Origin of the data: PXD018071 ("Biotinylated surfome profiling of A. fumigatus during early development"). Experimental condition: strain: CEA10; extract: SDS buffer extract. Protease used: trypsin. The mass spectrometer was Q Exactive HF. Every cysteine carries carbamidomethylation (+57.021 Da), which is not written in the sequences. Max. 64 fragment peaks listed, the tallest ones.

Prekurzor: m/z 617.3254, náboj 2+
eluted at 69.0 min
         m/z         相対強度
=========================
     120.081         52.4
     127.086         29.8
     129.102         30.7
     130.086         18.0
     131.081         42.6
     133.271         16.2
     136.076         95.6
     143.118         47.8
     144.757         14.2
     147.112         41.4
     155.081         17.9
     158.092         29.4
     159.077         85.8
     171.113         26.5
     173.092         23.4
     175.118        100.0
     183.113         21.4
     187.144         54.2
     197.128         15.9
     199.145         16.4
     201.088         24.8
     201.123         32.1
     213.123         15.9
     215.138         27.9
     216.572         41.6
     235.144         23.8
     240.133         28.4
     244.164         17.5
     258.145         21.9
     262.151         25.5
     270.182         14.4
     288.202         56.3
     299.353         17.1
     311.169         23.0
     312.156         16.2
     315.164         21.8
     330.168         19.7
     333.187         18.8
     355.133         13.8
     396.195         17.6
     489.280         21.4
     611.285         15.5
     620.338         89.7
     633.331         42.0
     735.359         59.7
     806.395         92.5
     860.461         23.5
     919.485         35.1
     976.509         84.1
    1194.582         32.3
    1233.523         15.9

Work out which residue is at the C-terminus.
R, arginine.

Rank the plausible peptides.
1. SAVGLADSTVASR - almost certain, 99%

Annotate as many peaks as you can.
175.118 is y1 +R | 262.151 is y2 +S | 333.187 is y3 +A | 620.338 is y6 +STV | 735.359 is y7 +D | 806.395 is y8 +A | 919.485 is y9 +L | 976.509 is y10 +G | 159.077 is b2 +SA | 258.145 is b3 +V | 315.164 is b4 +G | 158.092 is y1-NH3 | 240.133 is b3-H2O | 131.081 is a2 | 143.118 is AV-CO internal | 171.113 is AV internal | 183.113 is TV-H2O internal | 201.123 is TV internal | 270.182 is VGL internal

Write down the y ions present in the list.
y1, y2, y3, y6, y7, y8, y9 and y10.

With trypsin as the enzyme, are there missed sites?
None present.

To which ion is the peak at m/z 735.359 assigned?
The peak at m/z 735.359 belongs to y7, i.e. the last 7 residues (DSTVASR), charge 1+.

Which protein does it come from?
NADH dehydrogenase [ubiquinone] 1 beta subcomplex subunit 7 (KXV57_002365, A0A229WLU0), residues 9 to 21.